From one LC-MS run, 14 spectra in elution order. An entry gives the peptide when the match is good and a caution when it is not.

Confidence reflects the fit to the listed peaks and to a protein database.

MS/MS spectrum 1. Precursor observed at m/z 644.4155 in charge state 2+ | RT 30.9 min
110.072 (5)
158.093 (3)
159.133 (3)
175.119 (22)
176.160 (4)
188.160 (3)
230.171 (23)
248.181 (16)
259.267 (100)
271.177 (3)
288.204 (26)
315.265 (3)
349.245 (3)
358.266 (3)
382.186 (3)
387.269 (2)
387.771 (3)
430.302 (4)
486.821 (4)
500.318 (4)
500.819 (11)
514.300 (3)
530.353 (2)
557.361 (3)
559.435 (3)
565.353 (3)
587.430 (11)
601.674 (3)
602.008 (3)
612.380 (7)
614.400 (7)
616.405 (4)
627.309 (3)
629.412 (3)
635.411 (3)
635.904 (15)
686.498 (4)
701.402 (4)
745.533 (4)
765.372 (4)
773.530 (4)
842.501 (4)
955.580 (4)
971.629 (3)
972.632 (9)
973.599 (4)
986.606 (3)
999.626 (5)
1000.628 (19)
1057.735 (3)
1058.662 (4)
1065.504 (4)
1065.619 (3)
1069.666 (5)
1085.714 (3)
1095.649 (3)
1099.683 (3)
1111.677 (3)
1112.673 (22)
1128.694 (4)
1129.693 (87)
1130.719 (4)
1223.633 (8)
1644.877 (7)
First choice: (+229.16)-K(+229.16)VSPELR isolated at M+1
Match confidence: 0.95
PTMs: a TMT 6/10/11-plex tag on the N-terminus and a TMT 6/10/11-plex tag on K1
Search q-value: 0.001
Protein: AB hydrolase superfamily protein YisY (yisY, O06734)
Protein's organism: Bacillus subtilis
Annotation:
175.119 y1
288.204 y2
514.300 y4
587.430 b1
686.498 b2
773.530 b3
999.626 b5
500.318 b5^2
158.093 y1-17
271.177 y2-17
559.435 a1
745.533 a3
971.629 a5
230.171 cleaved tag
500.819 b5^2 iso1
972.632 a5 iso1
1000.628 b5 iso1

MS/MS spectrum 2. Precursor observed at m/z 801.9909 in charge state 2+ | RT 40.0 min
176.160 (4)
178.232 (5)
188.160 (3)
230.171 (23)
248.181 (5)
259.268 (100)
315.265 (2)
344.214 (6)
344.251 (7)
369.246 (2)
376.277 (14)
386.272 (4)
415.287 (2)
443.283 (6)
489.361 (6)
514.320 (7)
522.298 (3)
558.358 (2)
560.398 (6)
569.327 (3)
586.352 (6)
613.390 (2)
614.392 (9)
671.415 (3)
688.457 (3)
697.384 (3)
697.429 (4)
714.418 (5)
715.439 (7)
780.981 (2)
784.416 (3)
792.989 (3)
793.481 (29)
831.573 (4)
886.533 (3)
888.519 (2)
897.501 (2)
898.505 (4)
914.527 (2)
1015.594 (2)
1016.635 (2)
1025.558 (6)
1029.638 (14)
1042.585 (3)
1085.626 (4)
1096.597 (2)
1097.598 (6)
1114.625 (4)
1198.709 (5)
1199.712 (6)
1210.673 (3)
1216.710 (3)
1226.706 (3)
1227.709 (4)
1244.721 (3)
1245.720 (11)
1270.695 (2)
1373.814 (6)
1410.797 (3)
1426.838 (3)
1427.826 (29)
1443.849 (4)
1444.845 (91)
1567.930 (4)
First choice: (+229.16)-RAEQSLQALK(+229.16) isolated at M+1
Match confidence: 0.99
PTMs: a TMT 6/10/11-plex tag on the N-terminus and a TMT 6/10/11-plex tag on K10
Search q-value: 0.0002
Protein: Calcium-transporting ATPase (yloB, O34431)
Protein's organism: Bacillus subtilis
Annotation:
376.277 y1
489.361 y2
560.398 y3
688.457 y4
1016.635 y7
1216.710 y9
386.272 b1
586.352 b3
914.527 b6
1042.585 b7
1226.706 b9
1198.709 y9-18
569.327 b3-17
697.384 b4-17
784.416 b5-17
897.501 b6-17
1025.558 b7-17
1096.597 b8-17
558.358 a3
886.533 a6
230.171 cleaved tag
898.505 b6-17 iso1
1097.598 b8-17 iso1
1199.712 y9-18 iso1
1227.709 b9 iso1

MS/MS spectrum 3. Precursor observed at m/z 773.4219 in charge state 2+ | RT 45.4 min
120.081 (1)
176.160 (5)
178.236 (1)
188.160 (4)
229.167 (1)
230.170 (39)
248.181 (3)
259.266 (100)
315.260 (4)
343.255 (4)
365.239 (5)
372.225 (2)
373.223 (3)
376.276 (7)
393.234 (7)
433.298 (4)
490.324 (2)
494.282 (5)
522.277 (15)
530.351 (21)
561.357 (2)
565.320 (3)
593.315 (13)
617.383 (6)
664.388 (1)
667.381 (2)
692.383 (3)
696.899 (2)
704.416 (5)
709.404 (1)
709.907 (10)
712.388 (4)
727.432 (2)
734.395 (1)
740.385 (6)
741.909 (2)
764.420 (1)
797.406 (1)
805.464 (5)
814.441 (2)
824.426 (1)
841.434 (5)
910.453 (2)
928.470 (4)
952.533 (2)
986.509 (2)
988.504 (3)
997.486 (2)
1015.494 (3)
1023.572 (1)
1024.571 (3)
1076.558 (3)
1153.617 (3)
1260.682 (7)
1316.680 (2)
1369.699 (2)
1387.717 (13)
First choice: (+229.16)-YEAFTSSPGK(+229.16) isolated at M+1
Match confidence: 0.99
PTMs: a TMT 6/10/11-plex tag on the N-terminus and a TMT 6/10/11-plex tag on K10
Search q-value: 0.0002
Protein: Uncharacterized isomerase YfhB (yfhB, O31570)
Protein's organism: Bacillus subtilis
Annotation:
376.276 y1
433.298 y2
530.351 y3
617.383 y4
704.416 y5
805.464 y6
952.533 y7
1023.572 y8
393.234 b1
522.277 b2
593.315 b3
740.385 b4
841.434 b5
928.470 b6
1015.494 b7
910.453 b6-18
997.486 b7-18
365.239 a1
494.282 a2
565.320 a3
712.388 a4
120.081 F immonium
230.170 cleaved tag
1024.571 y8 iso1

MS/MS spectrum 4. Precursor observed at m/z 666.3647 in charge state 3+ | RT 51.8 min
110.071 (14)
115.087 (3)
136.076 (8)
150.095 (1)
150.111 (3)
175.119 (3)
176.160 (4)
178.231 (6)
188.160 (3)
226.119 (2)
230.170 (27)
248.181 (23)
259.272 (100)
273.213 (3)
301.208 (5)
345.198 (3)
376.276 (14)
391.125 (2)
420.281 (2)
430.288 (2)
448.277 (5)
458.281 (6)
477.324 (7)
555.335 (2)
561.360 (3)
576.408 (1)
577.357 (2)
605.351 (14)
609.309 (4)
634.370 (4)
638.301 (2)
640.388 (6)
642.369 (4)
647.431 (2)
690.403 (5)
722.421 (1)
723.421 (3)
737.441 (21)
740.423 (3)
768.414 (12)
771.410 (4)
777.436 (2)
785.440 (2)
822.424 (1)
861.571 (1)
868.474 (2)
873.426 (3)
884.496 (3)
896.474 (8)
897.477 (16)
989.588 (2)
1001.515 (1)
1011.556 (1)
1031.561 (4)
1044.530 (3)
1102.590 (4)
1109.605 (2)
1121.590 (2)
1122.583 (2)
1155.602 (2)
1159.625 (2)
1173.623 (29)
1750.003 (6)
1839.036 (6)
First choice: (+229.16)-DIFYQPQHPYTK(+229.16) isolated at M+2
Match confidence: 0.99
PTMs: a TMT 6/10/11-plex tag on the N-terminus and a TMT 6/10/11-plex tag on K12
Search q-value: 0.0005
Protein: Dipeptide transport ATP-binding protein DppD (dppD, P26905)
Protein's organism: Bacillus subtilis
Annotation:
376.276 y1
477.324 y2
640.388 y3
737.441 y4
345.198 b1
458.281 b2
605.351 b3
768.414 b4
896.474 b5
1121.590 b7
430.288 a2
577.357 a3
740.423 a4
868.474 a5
110.071 H immonium
136.076 Y immonium
230.170 cleaved tag
897.477 b5 iso1

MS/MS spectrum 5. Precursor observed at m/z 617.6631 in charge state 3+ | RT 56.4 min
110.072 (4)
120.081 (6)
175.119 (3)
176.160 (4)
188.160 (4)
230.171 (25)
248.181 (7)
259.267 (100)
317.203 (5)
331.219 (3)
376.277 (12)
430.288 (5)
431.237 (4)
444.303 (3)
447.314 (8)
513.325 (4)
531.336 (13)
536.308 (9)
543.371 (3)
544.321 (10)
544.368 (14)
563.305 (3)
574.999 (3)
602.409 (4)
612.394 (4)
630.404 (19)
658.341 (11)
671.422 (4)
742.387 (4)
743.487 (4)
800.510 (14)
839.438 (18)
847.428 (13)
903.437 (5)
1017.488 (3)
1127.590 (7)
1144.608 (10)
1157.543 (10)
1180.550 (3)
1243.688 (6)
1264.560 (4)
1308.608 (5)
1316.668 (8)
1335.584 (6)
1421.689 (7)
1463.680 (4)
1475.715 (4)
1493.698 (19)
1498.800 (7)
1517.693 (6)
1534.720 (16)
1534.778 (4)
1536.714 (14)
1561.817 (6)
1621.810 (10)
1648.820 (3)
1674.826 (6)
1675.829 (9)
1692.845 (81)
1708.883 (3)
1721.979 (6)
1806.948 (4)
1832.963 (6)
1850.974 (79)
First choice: (+229.16)-SIIQYTGVSDC(+57.02)K(+229.16) with a sodium ion in place of a proton (+21.982 Da) (unlocalised)
Match confidence: 0.40
Not ruled out: other (confidence 0.60)
Annotation:
376.277 y1
536.308 y2
1017.488 y7
1180.550 y8
1308.608 y9
1421.689 y10
1534.778 y11
317.203 b1
430.288 b2
543.371 b3
1475.715 b11
1850.974 precursor
230.171 cleaved tag

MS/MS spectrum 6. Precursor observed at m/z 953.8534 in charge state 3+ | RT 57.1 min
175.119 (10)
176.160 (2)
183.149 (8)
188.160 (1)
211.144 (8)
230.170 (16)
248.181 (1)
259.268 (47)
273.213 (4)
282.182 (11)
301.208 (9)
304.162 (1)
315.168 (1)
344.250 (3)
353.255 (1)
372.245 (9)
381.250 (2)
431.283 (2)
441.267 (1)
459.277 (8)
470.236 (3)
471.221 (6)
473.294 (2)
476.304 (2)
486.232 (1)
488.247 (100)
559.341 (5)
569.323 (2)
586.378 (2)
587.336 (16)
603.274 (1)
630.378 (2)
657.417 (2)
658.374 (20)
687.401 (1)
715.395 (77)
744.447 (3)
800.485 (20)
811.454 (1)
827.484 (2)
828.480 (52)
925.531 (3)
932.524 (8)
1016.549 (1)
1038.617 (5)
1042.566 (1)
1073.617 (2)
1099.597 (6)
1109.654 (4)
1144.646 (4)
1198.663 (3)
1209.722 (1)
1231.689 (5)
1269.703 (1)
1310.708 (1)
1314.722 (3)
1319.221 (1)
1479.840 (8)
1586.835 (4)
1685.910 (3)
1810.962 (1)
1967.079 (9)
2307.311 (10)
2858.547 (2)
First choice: (+229.16)-AASQAGIPLAVGSQM(+15.99)SALK(+229.16)DPSER isolated at M+1
Match confidence: 0.95
PTMs: a TMT 6/10/11-plex tag on the N-terminus, oxidation on M15 and a TMT 6/10/11-plex tag on K19
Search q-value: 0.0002
Protein: Isopentenyl-diphosphate delta-isomerase (fni, P50740)
Protein's organism: Bacillus subtilis
Annotation:
175.119 y1
304.162 y2
488.247 y4
603.274 y5
1073.617 y7
1144.646 y8
1231.689 y9
301.208 b1
372.245 b2
459.277 b3
587.336 b4
658.374 b5
715.395 b6
828.480 b7
925.531 b8
1038.617 b9
1109.654 b10
470.236 y4-18
471.221 y4-17
1314.722 y10-64
1586.835 y13-64
1685.910 y14-64
1967.079 y17-64
441.267 b3-18
569.323 b4-18
811.454 b7-17
2307.311 b20-64
273.213 a1
344.250 a2
431.283 a3
559.341 a4
630.378 a5
687.401 a6
800.485 a7
2858.547 precursor
183.149 IP-28 internal
211.144 IP internal
282.182 PLA internal
315.168 AVGS internal
381.250 GIPL internal
473.294 K(+229.16)D internal
586.378 LK(+229.16)D internal
657.417 ALK(+229.16)D internal
230.170 cleaved tag

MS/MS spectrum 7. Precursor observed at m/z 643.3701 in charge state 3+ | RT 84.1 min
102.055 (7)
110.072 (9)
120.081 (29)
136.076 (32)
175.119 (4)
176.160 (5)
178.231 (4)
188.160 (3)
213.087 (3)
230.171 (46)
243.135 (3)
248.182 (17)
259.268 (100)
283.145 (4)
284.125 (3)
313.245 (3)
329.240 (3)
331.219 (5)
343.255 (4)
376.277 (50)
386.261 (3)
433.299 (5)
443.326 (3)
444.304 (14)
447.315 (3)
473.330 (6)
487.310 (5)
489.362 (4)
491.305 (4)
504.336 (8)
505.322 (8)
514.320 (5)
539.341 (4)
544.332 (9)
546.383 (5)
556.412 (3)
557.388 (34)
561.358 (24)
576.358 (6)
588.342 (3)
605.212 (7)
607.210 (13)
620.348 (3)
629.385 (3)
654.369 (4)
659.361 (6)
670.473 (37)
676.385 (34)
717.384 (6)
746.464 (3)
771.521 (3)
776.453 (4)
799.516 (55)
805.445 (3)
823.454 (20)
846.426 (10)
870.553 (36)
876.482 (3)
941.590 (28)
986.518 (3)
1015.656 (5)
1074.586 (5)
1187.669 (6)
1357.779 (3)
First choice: (+229.16)-TILLEAAYFN(+0.98)GQK(+229.16) isolated at M+1
Match confidence: 0.90
PTMs: a TMT 6/10/11-plex tag on the N-terminus, deamidation on N10 and a TMT 6/10/11-plex tag on K13
Protein: Phenylalanine--tRNA ligase beta subunit (pheT, P17922)
Protein's organism: Bacillus subtilis
Annotation:
376.277 y1
504.336 y2
561.358 y3
676.385 y4
823.454 y5
986.518 y6
331.219 b1
444.304 b2
557.388 b3
670.473 b4
799.516 b5
870.553 b6
941.590 b7
487.310 y2-17
544.332 y3-17
659.361 y4-17
771.521 a5
243.135 LE internal
102.055 E immonium
120.081 F immonium
136.076 Y immonium
230.171 cleaved tag

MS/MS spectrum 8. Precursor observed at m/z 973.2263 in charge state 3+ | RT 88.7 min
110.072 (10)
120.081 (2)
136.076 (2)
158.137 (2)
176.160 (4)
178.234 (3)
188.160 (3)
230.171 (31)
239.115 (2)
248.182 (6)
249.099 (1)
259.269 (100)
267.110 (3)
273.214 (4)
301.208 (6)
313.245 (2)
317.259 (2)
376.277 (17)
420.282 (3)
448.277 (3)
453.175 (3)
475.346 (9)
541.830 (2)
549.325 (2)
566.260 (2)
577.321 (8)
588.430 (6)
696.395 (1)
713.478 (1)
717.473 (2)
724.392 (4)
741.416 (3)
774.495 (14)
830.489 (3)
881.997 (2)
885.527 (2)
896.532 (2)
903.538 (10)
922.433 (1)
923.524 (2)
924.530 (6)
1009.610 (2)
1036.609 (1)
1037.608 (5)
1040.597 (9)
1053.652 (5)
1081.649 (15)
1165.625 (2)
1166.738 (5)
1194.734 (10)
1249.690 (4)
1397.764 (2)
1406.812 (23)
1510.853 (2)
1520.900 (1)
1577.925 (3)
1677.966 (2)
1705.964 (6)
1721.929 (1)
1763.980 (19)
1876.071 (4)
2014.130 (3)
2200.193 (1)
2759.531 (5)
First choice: (+229.16)-AFEFK(+229.16)LPDIGEGIHEGEIVK(+229.16) isolated at M+2
Match confidence: 0.99
PTMs: a TMT 6/10/11-plex tag on the N-terminus, a TMT 6/10/11-plex tag on K5 and a TMT 6/10/11-plex tag on K20
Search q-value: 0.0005
Protein: Dihydrolipoyllysine-residue acetyltransferase component of pyruvate dehydrogenase complex (pdhC, P21883)
Protein's organism: Bacillus subtilis
Annotation:
376.277 y1
475.346 y2
588.430 y3
717.473 y4
774.495 y5
903.538 y6
1040.597 y7
1721.929 y14
301.208 b1
448.277 b2
577.321 b3
724.392 b4
1081.649 b5
1194.734 b6
1406.812 b8
1705.964 b11
881.997 b12^2
1876.071 b13
885.527 y6-18
273.214 a1
420.282 a2
549.325 a3
696.395 a4
1053.652 a5
1166.738 a6
1677.966 a11
239.115 HE-28 internal
249.099 HE-18 internal
267.110 HE internal
453.175 HEGE internal
110.072 H immonium
120.081 F immonium
230.171 cleaved tag

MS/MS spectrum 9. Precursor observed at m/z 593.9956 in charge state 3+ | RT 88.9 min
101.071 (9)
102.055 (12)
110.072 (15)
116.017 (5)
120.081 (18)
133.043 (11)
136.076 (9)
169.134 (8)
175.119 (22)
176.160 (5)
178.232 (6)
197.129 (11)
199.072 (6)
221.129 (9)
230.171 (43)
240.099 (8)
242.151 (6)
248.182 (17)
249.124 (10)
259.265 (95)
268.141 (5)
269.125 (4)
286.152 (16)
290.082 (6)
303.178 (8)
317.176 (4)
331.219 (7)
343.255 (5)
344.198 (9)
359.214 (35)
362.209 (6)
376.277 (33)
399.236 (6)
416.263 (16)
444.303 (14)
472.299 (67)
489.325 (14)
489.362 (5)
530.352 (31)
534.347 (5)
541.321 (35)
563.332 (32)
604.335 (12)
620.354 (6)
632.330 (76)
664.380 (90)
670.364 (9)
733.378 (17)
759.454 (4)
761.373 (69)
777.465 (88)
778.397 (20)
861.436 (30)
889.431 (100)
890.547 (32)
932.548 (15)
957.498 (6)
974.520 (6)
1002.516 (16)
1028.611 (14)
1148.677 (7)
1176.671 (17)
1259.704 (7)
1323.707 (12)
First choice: (+229.16)-EIC(+57.02)EQIITFIQR isolated at M+1
Match confidence: 0.99
PTMs: a TMT 6/10/11-plex tag on the N-terminus and carbamidomethylation on C3
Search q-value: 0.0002
Protein: Uncharacterized protein YyaL (yyaL, P37512)
Protein's organism: Bacillus subtilis
Annotation:
175.119 y1
303.178 y2
416.263 y3
563.332 y4
664.380 y5
777.465 y6
890.547 y7
359.214 b1
472.299 b2
632.330 b3
761.373 b4
889.431 b5
1002.516 b6
286.152 y2-17
399.236 y3-17
759.454 y6-18
331.219 a1
444.303 a2
604.335 a3
733.378 a4
861.436 a5
974.520 a6
221.129 TF-28 internal
242.151 QI internal
249.124 TF internal
290.082 C(+57.02)E internal
344.198 ITF-18 internal
362.209 ITF internal
101.071 Q immonium
102.055 E immonium
120.081 F immonium
133.043 C(cam) immonium
230.171 cleaved tag

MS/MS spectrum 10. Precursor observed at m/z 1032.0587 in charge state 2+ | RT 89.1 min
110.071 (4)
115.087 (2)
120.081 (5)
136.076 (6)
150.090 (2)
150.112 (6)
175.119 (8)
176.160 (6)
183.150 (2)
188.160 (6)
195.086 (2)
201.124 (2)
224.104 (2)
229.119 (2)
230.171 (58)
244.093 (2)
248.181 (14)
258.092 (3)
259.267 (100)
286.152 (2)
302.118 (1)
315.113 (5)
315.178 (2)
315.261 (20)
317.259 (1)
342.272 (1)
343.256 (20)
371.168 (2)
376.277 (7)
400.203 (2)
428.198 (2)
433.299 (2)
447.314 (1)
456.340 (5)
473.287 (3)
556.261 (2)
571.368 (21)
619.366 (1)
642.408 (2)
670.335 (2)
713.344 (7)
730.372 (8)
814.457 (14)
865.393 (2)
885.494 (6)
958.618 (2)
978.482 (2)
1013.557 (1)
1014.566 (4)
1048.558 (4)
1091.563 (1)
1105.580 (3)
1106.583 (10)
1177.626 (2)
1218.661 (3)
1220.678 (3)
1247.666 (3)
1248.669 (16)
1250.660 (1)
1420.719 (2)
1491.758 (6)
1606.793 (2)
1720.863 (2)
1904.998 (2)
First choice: (+229.16)-IIDAGDAYGLIPC(+57.02)GLGAR isolated at M+2
Match confidence: 0.99
PTMs: a TMT 6/10/11-plex tag on the N-terminus and carbamidomethylation on C13
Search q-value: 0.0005
Protein: Aminomethyltransferase (gcvT, P54378)
Protein's organism: Bacillus subtilis
Annotation:
175.119 y1
473.287 y5
730.372 y7
1013.557 y10
1247.666 y12
343.256 b1
456.340 b2
571.368 b3
642.408 b4
814.457 b6
885.494 b7
1048.558 b8
1105.580 b9
1218.661 b10
286.152 y3-17
713.344 y7-17
315.261 a1
244.093 DAG internal
315.113 PC(+57.02)G internal
428.198 IPC(+57.02)G internal
556.261 PC(+57.02)GLGA internal
136.076 Y immonium
230.171 cleaved tag
1014.566 y10 iso1
1106.583 b9 iso1
1248.669 y12 iso1

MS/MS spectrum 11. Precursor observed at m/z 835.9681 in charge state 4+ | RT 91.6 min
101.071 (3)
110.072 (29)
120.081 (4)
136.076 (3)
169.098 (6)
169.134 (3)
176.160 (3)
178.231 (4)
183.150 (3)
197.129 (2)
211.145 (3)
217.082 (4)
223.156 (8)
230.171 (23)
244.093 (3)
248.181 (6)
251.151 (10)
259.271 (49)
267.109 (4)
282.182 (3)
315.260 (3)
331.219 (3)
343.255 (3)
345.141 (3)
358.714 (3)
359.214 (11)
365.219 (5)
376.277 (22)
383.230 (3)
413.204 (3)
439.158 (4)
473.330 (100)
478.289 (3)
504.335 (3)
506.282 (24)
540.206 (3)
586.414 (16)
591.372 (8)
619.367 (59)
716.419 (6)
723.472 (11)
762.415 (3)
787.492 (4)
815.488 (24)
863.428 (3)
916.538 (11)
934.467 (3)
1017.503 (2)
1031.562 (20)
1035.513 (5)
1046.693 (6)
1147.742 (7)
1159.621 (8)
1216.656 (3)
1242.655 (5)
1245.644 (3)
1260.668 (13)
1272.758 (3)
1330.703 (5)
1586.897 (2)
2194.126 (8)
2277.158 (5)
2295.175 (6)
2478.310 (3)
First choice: (+229.16)-EFLPVTDQTPALTLHEGN(+0.98)TPLIHLPK(+229.16)
Match confidence: 0.90
PTMs: a TMT 6/10/11-plex tag on the N-terminus, deamidation on N18 and a TMT 6/10/11-plex tag on K26
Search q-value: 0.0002
Protein: Threonine synthase (thrC, P04990)
Protein's organism: Bacillus subtilis
Annotation:
376.277 y1
473.330 y2
586.414 y3
723.472 y4
1046.693 y7
1147.742 y8
359.214 b1
506.282 b2
619.367 b3
716.419 b4
815.488 b5
916.538 b6
1031.562 b7
1159.621 b8
1260.668 b9
2194.126 b18
2295.175 b19
1242.655 b9-18
2277.158 b19-18
331.219 a1
478.289 a2
591.372 a3
787.492 a5
169.098 PA internal
169.134 PV-28 internal
183.150 LP-28 internal
197.129 PV internal
211.145 LP internal
217.082 TD internal
223.156 LH-28 internal
244.093 DQ internal
251.151 LH internal
267.109 HE internal
282.182 PAL internal
345.141 TDQ internal
383.230 TPAL internal
413.204 PVTD internal
439.158 HEGN(+0.98) internal
101.071 Q immonium
110.072 H immonium
120.081 F immonium
230.171 cleaved tag

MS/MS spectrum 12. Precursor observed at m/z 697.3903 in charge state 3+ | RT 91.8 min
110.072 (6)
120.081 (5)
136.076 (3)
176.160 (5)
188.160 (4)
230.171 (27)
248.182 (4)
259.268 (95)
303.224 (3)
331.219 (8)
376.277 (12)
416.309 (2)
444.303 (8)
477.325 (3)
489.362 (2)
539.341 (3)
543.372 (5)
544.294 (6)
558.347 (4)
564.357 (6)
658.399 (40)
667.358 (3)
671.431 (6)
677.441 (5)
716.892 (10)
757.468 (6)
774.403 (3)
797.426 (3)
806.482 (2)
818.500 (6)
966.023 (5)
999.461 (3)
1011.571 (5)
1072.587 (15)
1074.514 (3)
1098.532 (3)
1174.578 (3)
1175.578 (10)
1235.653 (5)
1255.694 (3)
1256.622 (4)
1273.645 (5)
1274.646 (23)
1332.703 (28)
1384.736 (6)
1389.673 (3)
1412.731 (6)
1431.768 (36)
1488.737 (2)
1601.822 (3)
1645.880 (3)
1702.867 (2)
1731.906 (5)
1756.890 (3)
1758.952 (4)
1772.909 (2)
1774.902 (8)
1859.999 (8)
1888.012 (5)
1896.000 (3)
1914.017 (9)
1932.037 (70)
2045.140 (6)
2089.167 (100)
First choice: (+229.16)-VTQLFVEM(+15.99)VEEYK(+229.16) isolated at M+1
Match confidence: 0.30
Not ruled out: other (confidence 0.70)
Annotation:
376.277 y1
539.341 y2
797.426 y4
558.347 b3
671.431 b4
818.500 b5
120.081 F immonium
136.076 Y immonium
230.171 cleaved tag

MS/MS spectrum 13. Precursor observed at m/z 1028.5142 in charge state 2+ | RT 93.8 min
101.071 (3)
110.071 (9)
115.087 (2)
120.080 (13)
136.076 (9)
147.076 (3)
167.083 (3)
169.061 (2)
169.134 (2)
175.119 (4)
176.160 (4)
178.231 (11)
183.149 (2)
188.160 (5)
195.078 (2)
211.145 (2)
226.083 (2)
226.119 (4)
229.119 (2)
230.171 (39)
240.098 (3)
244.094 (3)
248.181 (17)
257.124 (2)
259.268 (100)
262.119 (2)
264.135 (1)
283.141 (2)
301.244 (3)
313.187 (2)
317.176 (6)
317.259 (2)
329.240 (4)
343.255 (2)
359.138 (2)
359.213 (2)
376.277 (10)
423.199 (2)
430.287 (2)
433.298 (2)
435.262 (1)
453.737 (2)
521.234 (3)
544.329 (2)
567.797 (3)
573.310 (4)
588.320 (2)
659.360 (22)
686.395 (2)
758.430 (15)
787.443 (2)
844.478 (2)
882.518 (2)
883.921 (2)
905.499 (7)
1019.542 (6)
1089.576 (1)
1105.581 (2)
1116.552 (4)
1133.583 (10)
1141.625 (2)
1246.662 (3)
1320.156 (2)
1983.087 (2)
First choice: (+229.16)-VTNDVFNNIQYWANQ isolated at M+1
Match confidence: 0.98
PTMs: a TMT 6/10/11-plex tag on the N-terminus
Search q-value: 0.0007
Protein: Extracellular metalloprotease (mpr, P39790)
Protein's organism: Bacillus subtilis
Annotation:
147.076 y1
329.240 b1
430.287 b2
544.329 b3
659.360 b4
758.430 b5
905.499 b6
1019.542 b7
1133.583 b8
1246.662 b9
244.094 y2-17
1116.552 b8-17
301.244 a1
101.071 Q immonium
120.080 F immonium
136.076 Y immonium
230.171 cleaved tag

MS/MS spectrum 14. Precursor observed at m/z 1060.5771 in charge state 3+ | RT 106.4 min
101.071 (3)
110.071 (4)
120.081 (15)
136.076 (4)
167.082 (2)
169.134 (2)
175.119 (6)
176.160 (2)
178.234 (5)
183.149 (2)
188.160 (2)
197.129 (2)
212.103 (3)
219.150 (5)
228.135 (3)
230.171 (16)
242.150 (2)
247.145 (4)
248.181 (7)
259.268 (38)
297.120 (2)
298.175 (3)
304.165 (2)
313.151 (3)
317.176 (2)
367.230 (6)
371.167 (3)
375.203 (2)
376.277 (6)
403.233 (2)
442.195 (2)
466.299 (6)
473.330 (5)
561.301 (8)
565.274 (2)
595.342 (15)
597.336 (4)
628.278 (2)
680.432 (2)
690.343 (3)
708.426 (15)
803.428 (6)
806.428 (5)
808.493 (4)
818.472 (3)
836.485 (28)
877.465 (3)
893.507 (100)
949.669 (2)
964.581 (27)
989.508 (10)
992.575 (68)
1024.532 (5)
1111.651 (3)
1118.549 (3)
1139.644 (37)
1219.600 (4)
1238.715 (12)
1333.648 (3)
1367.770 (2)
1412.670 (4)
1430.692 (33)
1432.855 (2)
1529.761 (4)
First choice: (+229.16)-HVELQGVFVQIGLVPNTEWLEGTVER isolated at M+1
Match confidence: 0.98
PTMs: a TMT 6/10/11-plex tag on the N-terminus
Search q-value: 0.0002
Protein: NADH dehydrogenase (ahpF, P42974)
Protein's organism: Bacillus subtilis
Annotation:
175.119 y1
304.165 y2
403.233 y3
561.301 y5
690.343 y6
803.428 y7
989.508 y8
1118.549 y9
1219.600 y10
1333.648 y11
1430.692 y12
1529.761 y13
367.230 b1
466.299 b2
595.342 b3
298.175 b3^2
708.426 b4
836.485 b5
893.507 b6
992.575 b7
1139.644 b8
1238.715 b9
818.472 b5-18
680.432 a4
808.493 a5
964.581 a7
1111.651 a8
169.134 VP-28 internal
197.129 VP internal
212.103 PN internal
219.150 VF-28 internal
228.135 VQ internal
242.150 LQ internal
247.145 VF internal
313.151 PNT internal
375.203 FVQ internal
442.195 PNTE internal
628.278 PNTEW internal
101.071 Q immonium
110.071 H immonium
120.081 F immonium
230.171 cleaved tag

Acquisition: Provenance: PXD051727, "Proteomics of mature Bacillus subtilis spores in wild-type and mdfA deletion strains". Species of origin: Bacillus subtilis PY79. The study asks how metabolic differentiation during sporulation, which depends on the mdfA (yjbA) gene, affects the proteome of mature Bacillus subtilis spores. Wild-type and mdfA deletion spores were labelled with two TMT10plex tags (129C and 130N), combined, and split into eight high-pH reversed-phase fractions. Recorded for this sample: strain: PY79; material: mature spores; extract: high pH reversed-phase peptide fraction; fraction: 5. enzyme=trypsin. Source instrument: Orbitrap Fusion.